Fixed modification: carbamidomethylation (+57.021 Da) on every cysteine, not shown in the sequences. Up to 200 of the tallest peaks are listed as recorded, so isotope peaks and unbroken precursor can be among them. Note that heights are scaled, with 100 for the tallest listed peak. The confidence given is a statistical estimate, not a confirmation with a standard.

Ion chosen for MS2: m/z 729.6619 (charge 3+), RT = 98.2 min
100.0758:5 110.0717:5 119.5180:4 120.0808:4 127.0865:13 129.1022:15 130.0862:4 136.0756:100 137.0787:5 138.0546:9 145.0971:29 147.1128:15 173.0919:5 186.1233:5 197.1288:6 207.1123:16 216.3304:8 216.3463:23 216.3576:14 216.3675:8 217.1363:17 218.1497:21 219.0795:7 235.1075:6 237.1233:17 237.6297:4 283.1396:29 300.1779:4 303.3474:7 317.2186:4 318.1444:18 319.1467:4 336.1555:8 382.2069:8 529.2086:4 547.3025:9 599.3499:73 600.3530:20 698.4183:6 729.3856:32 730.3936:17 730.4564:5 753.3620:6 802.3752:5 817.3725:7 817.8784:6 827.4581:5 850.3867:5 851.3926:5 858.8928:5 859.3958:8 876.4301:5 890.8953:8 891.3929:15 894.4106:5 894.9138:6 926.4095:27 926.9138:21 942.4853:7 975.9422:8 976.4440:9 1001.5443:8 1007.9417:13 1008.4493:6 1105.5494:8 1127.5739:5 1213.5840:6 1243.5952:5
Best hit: ATYAM[Oxidation]EFDHYDEVPANVAK, secure, 99%
PTMs: oxidation on M5; Calculated mass: 2185.9626 Da; Measured neutral mass: 2185.964 Da; Order taken from the database: A1-T2, E6-H9, P14-N16
Interpreted peaks: imm H (110.0717), imm F (120.0808), y1-H2O (129.1022), y1-NH3 (130.0862), imm Y (136.0756), imm Y+i (137.0787), a2 (145.0971), y1 (147.1128), b2 (173.0919), int(VP) (197.1288), int(YA-CO) (207.1123), y2 (218.1497), int(AM[Oxidation]) (219.0795), int(YA) (235.1075), int(PAN) (283.1396), y6(2+) (300.1779), y3 (317.2186), b3-H2O (318.1444), b3-H2O+i (319.1467), b3 (336.1555), int(VPAN) (382.2069), y6 (599.3499), y6+i (600.3530), y7 (698.4183), y14(2+) (817.3725), y14(2+)+i (817.8784), y8 (827.4581), y15-CH4SO(2+) (858.8928), y15-CH4SO(2+)+i (859.3958), y15(2+) (890.8953), y15(2+)+i (891.3929), y16-CH4SO(2+) (894.4106), y16-CH4SO(2+)+i (894.9138), y16(2+) (926.4095), y16(2+)+i (926.9138), y9 (942.4853), y17-CH4SO(2+) (975.9422), y17-CH4SO(2+)+i (976.4440), y17(2+) (1007.9417), y17(2+)+i (1008.4493), y10 (1105.5494)

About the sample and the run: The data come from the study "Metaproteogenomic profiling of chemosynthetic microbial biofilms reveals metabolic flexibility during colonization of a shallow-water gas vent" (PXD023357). Recorded for this sample: organism: microbial mat metagenome (Epsilon- and Gammaproteobacteria); material: filamentous microbial biofilm; setting: shallow-water marine gas vent, about 3 m depth; extract: total protein, Laemmli buffer and urea, in-gel trypsin digest; method: label-free nanoLC-MS/MS, C18, Q Exactive HF, data-dependent acquisition. Enzymatic digestion was performed using trypsin.